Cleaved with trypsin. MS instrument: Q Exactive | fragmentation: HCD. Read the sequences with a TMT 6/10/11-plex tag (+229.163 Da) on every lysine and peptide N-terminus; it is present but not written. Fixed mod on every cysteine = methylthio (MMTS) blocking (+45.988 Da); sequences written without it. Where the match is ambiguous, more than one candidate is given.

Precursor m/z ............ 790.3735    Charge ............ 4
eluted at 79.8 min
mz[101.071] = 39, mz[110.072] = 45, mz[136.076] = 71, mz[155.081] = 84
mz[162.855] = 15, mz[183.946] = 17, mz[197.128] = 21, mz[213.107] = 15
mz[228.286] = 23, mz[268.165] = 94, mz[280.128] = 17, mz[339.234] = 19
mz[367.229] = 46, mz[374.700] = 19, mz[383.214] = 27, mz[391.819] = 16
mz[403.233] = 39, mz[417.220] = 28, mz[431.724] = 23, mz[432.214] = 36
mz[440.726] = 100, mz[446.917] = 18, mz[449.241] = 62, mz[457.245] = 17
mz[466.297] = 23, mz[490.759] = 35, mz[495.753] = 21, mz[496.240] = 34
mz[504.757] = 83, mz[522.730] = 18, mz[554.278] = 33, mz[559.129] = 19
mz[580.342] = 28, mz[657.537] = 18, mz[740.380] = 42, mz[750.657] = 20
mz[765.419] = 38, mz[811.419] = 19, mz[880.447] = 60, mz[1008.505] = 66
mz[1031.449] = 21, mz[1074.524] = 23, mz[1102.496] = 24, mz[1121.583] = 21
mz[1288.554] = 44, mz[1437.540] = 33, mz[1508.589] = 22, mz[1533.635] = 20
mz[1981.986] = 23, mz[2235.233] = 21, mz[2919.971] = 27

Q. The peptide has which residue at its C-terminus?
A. Arginine (R)

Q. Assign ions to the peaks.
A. 417.22 (y4), 554.28 (y5 +H), 740.38 (y7 +SV), 811.42 (y8 +A), 1031.45 (y10 +AC), 1102.50 (y11 +A), 1288.55 (y13 +GE), 1437.54 (y14 +C), 1508.59 (y15 +A), 367.23 (b1 +H), 466.30 (b2 +V), 580.34 (b3 +N), 765.42 (b5 +GQ), 383.21 (b5^2), 880.45 (b6 +D), 440.73 (b6^2), 1008.51 (b7 +Q), 504.76 (b7^2), 1121.58 (b8 +I), 374.70 (b5-NH3^2), 431.72 (b6-H2O^2), 432.21 (b6-NH3^2), 495.75 (b7-H2O^2), 496.24 (b7-NH3^2), 339.23 (a1), 155.08 (int. PG), 197.13 (int. VP), 268.17 (int. PGL), 101.07 (immonium Q), 110.07 (immonium H), 136.08 (immonium Y)

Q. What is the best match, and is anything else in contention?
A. HVNGQDQIVPGLYACGEAACASVHGANR [confident]

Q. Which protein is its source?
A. Succinate dehydrogenase [ubiquinone] flavoprotein subunit, mitochondrial (SDHA, G1U7G6), residues 446 to 473.

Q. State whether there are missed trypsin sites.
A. No missed cleavages.